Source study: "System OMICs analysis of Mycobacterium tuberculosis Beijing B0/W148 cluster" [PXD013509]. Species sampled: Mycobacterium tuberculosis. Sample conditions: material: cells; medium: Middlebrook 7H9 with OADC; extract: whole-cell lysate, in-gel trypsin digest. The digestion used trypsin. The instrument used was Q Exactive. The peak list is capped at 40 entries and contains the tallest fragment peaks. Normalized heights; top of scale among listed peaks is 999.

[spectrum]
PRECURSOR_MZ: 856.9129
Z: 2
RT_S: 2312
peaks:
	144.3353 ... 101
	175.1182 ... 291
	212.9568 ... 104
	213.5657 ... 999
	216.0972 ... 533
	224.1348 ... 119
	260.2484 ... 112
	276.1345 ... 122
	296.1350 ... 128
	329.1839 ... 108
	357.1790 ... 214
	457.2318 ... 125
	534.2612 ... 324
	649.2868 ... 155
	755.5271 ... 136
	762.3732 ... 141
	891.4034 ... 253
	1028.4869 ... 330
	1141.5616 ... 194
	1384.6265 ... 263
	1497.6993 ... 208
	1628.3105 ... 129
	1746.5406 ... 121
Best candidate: SQLGADIHEIDNSASR (99%)
Molecular formula: C69H113N23O28 | Precursor mass error: -0.8 ppm | Intensity explained: 56% | Precursor neutral mass: 1711.811 Da | Residues the ladder does not order: S1-Q2, G4-A5, N12-S15
Matched peaks: 175.1182 = y1, 534.2612 = y5, 649.2868 = y6, 762.3732 = y7, 891.4034 = y8, 1028.4869 = y9, 1141.5616 = y10, 1384.6265 = y13, 1497.6993 = y14, 216.0972 = b2, 329.1839 = b3, 457.2318 = b5